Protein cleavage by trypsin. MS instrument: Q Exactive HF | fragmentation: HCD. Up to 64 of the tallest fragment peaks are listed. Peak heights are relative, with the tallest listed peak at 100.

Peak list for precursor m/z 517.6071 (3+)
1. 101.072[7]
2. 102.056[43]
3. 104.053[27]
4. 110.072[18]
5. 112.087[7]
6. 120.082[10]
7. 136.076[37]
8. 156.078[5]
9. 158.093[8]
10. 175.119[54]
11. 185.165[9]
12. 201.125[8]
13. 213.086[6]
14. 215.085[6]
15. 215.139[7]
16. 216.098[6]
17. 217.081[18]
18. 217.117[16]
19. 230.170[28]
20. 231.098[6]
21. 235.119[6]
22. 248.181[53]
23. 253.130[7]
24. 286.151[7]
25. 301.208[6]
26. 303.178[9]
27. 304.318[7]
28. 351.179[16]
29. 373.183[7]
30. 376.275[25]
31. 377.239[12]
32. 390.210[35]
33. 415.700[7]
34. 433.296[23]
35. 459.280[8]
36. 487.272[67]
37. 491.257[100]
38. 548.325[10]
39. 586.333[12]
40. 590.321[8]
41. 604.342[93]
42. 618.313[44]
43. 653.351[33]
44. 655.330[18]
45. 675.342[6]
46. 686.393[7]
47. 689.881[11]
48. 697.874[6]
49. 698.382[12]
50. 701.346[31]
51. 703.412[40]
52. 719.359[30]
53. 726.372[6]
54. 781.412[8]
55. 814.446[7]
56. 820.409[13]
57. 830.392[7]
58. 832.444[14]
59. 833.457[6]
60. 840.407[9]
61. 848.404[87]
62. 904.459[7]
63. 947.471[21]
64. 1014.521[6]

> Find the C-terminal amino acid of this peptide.
Residue: arginine (R).

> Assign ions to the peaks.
{"y1": 175.12, "y2": 303.18, "y3": 390.21, "y4": 491.26, "y5": 604.34, "y6": 703.41, "b1": 301.21, "b3": 487.27, "b4": 618.31, "b5": 719.36, "b6": 848.40, "b7": 947.47, "y1-NH3": 158.09, "y2-NH3": 286.15, "y3-NH3": 373.18, "y5-H2O": 586.33, "y7-H2O": 814.45, "b5-H2O": 701.35, "b6-H2O": 830.39, "a3": 459.28, "a4": 590.32, "a6": 820.41, "internal TE-H2O": 213.09, "internal LT": 215.14, "internal SQ": 216.10, "internal TE": 231.10, "imm Q": 101.07, "imm E": 102.06, "imm M": 104.05, "imm R-NH3": 112.09, "cleaved tag": 230.17}

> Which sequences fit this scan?
(+229.16)-AGEMTEVLTSQR
Confidence: 0.99

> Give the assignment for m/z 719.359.
Ion b5 is the peak at m/z 719.359: the first 5 residues (AGEMT), charge 1+.

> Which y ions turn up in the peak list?
y1, y2, y3, y4, y5 and y6.